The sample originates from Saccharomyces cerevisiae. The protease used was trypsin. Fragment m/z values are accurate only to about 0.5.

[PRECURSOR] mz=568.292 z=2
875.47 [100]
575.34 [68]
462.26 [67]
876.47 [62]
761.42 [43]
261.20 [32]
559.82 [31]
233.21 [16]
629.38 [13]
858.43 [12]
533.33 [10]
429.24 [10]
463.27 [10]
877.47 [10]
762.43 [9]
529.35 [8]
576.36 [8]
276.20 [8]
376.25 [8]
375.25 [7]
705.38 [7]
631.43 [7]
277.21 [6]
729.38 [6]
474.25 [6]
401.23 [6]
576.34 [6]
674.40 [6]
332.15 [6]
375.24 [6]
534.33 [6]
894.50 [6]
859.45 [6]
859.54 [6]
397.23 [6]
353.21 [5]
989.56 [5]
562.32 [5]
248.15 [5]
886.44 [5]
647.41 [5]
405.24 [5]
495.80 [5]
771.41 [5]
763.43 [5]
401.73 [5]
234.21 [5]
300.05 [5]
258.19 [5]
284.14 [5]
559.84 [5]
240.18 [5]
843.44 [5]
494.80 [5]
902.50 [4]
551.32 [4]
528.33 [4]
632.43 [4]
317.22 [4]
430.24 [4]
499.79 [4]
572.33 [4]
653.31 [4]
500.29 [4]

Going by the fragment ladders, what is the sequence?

Precursor m/z = 568.292, charge = 2+, neutral mass = 1134.569 Da.

In the y series, reading runs from the C-terminus and begins at water plus a proton (19.018):
y2 276.20: +257.18 = a gap consistent with A + W, or C(+57.02) + P, or E + K/Q, or R + T
y3 405.24: +129.04 = E
y4 462.26: +57.02 = G
y5 575.34: +113.08 = L/I
y6 761.42: +186.08 = W
y7 875.47: +114.05 = N
Beyond the last y ion, up to the whole peptide (MH+): 260.11 = a gap consistent with E + M, or F + L/I, or L/I + M(+15.99), or P + Y

Reading the b ions from the N-terminus, with a proton (1.007) as the start:
b2 261.20: +260.19 = a gap consistent with E + M, or F + L/I, or L/I + M(+15.99), or P + Y
b3 375.25: +114.05 = N
b5 674.40: +299.15 = a gap consistent with L/I + W
b? 989.56: +315.16 = a gap consistent with E + W
Final b -> MH+ less water: 128.01 = K/Q

b 989.56 plus y 276.20 differs from the neutral mass plus two protons by 129.18 = E

Partial sequence: [260.19 Da]NWLGEE(K/Q). I and L are not distinguished.

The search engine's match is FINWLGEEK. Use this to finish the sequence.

FI weighs 260.152, for the gap of 260.19.
Whole peptide: calculated 1134.571 Da, measured 1134.569.

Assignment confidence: 99%
Ion assignments: 233.21 a2 | 258.19 y2-H2O | 261.20 b2 | 276.20 y2 | 375.25 b3 | 405.24 y3 | 429.24 y7-H2O 2+ | 462.26 y4 | 463.27 y4 iso1 | 494.80 y8 2+ | 533.33 a4 | 575.34 y5 | 576.34 y5 iso1 | 674.40 b5 | 761.42 y6 | 762.43 y6 iso1 | 843.44 b7-NH3 | 858.43 y7-NH3 | 859.45 y7-NH3 iso1 | 875.47 y7 | 876.47 y7 iso1 | 989.56 b8